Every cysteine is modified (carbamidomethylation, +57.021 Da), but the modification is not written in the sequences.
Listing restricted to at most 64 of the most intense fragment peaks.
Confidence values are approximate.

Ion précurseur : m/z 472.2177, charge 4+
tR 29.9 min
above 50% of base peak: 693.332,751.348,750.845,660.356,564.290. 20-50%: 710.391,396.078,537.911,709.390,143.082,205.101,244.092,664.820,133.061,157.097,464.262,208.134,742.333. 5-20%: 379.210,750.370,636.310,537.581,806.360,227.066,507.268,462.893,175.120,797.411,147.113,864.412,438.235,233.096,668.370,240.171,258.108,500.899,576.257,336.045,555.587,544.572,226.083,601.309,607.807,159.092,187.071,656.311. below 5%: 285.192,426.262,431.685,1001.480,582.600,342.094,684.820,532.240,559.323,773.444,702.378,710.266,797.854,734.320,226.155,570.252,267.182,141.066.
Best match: AADQN(+0.98)GGGGRHNWGQGFR (confidence 0.98)
PTMs: deamidation on N5
Explained intensity: 51%
From protein: Derlin-1 (DERL1, Q9BUN8)
Location: 230-247
Taxon: Homo sapiens
Neutral mass: 1884.842 Da
Order taken from the database: G9-R10, G16-F17
Peak annotations: 143.08 is b2; 159.09 is Imm-W; 175.12 is y1; 187.07 is int AD; 244.09 is int DQ; 258.11 is b3; 379.21 is y3; 500.90 is y14+++; 507.27 is y4; 564.29 is y5; 607.81 is y10++; 636.31 is y11++; 656.31 is y12-NH3++; 664.82 is y12++; 684.82 is y13-NH3++; 693.33 is y13++; 742.33 is y14-NH3++; 750.37 is y6; 750.85 is y14++; 751.35 is y14++ 13C; 806.36 is y15-NH3++; 864.41 is y7; 1001.48 is y8

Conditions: Sample source (organism): Homo sapiens. Experimental condition: strain: U2OS; extract: His10-SUMO-2 conjugate purification (denaturing). Protease for the digest: trypsin. Fragmentation mode: HCD.